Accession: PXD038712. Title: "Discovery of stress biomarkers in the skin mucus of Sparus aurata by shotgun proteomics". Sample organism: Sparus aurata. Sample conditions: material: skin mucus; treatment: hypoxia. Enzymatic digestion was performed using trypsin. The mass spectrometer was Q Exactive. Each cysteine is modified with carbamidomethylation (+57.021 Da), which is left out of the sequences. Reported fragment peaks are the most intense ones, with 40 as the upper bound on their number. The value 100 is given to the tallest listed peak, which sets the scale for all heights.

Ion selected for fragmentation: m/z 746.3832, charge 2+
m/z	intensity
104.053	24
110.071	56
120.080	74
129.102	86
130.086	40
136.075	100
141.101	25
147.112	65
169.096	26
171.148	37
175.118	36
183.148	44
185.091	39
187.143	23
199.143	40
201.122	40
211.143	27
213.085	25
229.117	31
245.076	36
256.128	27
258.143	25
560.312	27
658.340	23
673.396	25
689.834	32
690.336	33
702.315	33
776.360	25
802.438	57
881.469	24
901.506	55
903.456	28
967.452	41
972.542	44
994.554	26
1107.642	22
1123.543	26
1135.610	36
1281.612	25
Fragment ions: y1 147.112, y9 967.452, y11 1123.543, y13 1281.612, y14++ 689.834, b2 211.143, y1-H2O 129.102, y1-NH3 130.086, y9-CH4SO 903.456, a2 183.148, int(PSA) 256.128, Imm-M 104.053, y14++ isotope 690.336
Sequence: LPSAGVGDMVM[Oxidation]ATVK 50%; alternatively LPSAGVGDM[Oxidation]VMATVK 40%